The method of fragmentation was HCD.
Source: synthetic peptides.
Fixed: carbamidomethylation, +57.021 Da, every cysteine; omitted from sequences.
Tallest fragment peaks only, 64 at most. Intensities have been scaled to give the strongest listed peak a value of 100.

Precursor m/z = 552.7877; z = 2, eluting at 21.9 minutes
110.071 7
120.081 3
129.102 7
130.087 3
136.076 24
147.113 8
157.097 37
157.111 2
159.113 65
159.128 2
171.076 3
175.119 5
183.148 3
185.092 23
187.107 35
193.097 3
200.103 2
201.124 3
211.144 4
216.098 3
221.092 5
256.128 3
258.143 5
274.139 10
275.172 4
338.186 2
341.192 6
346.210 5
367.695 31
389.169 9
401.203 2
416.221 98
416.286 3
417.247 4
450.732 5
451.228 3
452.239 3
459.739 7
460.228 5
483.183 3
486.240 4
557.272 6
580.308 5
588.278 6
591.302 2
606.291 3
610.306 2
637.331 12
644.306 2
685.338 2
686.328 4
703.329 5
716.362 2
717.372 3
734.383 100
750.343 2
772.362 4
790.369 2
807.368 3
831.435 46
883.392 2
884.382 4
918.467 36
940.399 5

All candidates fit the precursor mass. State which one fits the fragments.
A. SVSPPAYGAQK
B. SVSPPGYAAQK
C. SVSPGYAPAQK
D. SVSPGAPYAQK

B (SVSPPGYAAQK).

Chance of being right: 99%
Matched peaks: {"734.383": "y7", "416.221": "y8^2", "159.113": "a2", "831.435": "y8", "157.097": "internal SP-CO", "918.467": "y9", "187.107": "b2", "367.695": "y7^2", "136.076": "Imm-Y", "185.092": "internal SP", "637.331": "y6", "274.139": "b3", "147.113": "y1", "459.739": "y9^2", "129.102": "y1-H2O", "557.272": "internal PPGYAA", "588.278": "internal PGYAAQ", "580.308": "y5", "346.210": "y3", "450.732": "y9-H2O^2", "258.143": "y2-NH3", "221.092": "internal GY", "417.247": "y4", "275.172": "y2", "256.128": "b3-H2O", "193.097": "internal GY-CO", "130.087": "y1-NH3", "451.228": "y9-NH3^2", "200.103": "internal AQ"}